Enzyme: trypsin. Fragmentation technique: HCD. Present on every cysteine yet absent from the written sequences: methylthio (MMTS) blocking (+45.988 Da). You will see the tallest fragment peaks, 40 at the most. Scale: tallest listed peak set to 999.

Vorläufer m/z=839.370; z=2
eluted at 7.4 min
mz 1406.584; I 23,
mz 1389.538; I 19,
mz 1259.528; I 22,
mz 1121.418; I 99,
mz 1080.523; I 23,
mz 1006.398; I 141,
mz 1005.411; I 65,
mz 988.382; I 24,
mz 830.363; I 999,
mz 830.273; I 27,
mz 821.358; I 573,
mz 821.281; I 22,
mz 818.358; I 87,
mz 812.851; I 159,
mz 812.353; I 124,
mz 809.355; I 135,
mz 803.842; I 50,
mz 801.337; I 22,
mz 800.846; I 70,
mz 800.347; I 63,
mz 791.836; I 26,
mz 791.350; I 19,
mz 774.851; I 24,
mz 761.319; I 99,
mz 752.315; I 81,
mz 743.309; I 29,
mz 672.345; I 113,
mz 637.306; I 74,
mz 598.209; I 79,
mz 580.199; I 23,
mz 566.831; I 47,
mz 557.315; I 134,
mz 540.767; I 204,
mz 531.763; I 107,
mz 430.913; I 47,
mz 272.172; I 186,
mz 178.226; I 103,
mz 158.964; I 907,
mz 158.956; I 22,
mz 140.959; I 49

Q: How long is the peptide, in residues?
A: 13 residues long.

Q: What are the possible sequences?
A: ESEHDHRDDREPR
ID confidence: 99%

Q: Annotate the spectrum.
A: y2 at 272.172; y4 at 557.315; y5 at 672.345; y8 at 1080.523; y8²⁺ at 540.767; y12²⁺ at 774.851; b5 at 598.209; b8 at 1006.398; b9 at 1121.418; b11 at 1406.584; b12²⁺ at 752.315; y8-H2O²⁺ at 531.763; b5-H2O at 580.199; b8-H2O at 988.382; b10-H2O at 1259.528; b11-NH3 at 1389.538; b12-H2O²⁺ at 743.309; p-H2O²⁺ at 830.363

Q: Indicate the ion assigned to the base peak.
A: Ion: p-H2O²⁺. m/z: 830.363. Corresponds to the whole peptide after loss of water.